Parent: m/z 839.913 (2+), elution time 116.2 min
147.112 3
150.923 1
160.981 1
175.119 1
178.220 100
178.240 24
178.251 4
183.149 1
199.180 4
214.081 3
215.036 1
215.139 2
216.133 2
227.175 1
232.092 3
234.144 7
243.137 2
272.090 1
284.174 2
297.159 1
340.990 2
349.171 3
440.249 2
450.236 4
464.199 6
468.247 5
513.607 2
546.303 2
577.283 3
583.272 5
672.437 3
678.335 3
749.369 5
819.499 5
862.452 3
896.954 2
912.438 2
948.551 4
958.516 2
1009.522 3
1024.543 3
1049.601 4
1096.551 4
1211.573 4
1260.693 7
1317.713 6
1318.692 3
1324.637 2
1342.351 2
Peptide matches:
* (pyro)-QDKLDSFLATIDDSK	99%
Modified residues: cyclisation to pyroglutamate on the N-terminus
Elemental formula: C73H115N17O28
Theoretical neutral mass: 1677.8097 Da
Explained intensity: 24%
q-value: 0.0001
Observed mass: 1677.811 Da
Stretches of unproven order: Q1-L4
Explained peaks: y2+ at 234.144, y4+ at 464.199, b5+ at 583.272, y7+ at 749.369, b4+ at 468.247, y10+ at 1096.551, y11+ at 1211.573, b4-H2O+ at 450.236, y6+ at 678.335, y9+ at 1009.522, y1+ at 147.112, y5+ at 577.283, y3+ at 349.171, y8+ at 862.452, a4+ at 440.249, b8-H2O+ at 912.438, y2-H2O+ at 216.133

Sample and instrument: In terms of species, the sample is from Arabidopsis thaliana. Sample conditions: strain: Col-0; method: IP-MS, 140 min gradient, Orbitrap. Digestion: trypsin. The method of fragmentation was HCD.